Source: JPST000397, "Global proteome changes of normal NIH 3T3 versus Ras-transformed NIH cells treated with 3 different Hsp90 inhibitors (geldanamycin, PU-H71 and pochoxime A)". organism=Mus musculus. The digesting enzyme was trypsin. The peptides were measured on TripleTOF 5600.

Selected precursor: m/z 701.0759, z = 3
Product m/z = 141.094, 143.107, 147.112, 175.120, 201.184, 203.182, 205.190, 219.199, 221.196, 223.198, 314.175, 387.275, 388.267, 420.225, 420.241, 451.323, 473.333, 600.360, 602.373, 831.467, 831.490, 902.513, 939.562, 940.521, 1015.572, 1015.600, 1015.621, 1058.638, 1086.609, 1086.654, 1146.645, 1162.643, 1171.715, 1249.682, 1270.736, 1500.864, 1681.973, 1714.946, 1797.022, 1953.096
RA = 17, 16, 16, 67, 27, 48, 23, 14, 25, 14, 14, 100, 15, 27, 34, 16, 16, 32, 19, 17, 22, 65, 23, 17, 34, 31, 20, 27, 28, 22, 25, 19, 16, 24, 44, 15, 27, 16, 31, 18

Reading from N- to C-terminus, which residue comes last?
Arginine, i.e. R.

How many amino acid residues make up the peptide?
It contains 13 residues.

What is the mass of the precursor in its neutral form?
M = (m/z − 1.00728) × 3 = 2100.206 Da.

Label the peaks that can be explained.
| m/z | ion |
|---|---|
| 175.120 | y1 |
| 387.275 | y3 |
| 420.241 | b1 |
| 600.360 | b5++ |
| 831.467 | y7 |
| 902.513 | y8 |
| 939.562 | b3 |
| 1015.600 | y9 |
| 1058.638 | a4 |
| 1086.654 | b4 |
| 1162.643 | y10 |
| 1249.682 | y11 |
| 1270.736 | b6 |
| 1500.864 | b8 |
| 1681.973 | y12 |
| 1714.946 | b10 |

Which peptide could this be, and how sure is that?
(+304.21)-DK(+304.21)SFLAMVVDIVR
Assignment confidence: very high, 99%
Competing matches: -

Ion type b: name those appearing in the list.
b1, b3, b4, b5, b6, b8 and b10.

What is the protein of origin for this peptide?
Pyridoxal kinase (Pdxk, Q8K183), residues 87 to 99.

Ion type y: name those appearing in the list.
y1, y3, y7, y8, y9, y10, y11 and y12.